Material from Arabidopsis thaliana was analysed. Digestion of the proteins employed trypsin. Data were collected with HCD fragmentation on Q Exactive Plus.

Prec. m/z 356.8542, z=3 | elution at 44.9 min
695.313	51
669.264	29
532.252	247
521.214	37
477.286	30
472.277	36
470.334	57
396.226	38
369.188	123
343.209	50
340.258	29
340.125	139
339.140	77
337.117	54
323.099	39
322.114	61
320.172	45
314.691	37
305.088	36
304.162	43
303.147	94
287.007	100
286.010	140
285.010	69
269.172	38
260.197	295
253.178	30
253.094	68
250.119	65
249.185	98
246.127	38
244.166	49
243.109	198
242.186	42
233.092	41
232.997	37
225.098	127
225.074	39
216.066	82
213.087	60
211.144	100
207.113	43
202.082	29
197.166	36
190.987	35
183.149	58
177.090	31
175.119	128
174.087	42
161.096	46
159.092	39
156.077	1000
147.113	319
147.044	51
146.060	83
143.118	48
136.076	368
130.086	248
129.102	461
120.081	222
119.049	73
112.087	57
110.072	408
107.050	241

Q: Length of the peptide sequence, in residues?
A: Residue count: 8.

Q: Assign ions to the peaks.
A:
| m/z | ion |
|---|---|
| 147.113 | y1 |
| 260.197 | y2 |
| 472.277 | y4 |
| 314.691 | y5 2+ |
| 396.226 | y6 2+ |
| 129.102 | y1-H2O |
| 130.086 | y1-NH3 |
| 242.186 | y2-H2O |
| 250.119 | a2 |
| 112.087 | R-NH3 immonium |
| 136.076 | Y immonium |

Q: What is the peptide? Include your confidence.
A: NYYRPDLK
Reliability: 99%
Close rivals: nothing close

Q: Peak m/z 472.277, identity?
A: m/z 472.277, ion y4, the last 4 residues (PDLK), charge 1+.

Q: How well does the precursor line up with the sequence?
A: The theoretical m/z is 356.8539, which gives an error of +0.7 ppm.

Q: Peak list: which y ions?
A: y1, y2, y4, y5 and y6.

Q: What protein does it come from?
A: Large ribosomal subunit protein eL28z (RPL28A, O82204), residues 108 to 115 (other genes whose proteins hold it: 2).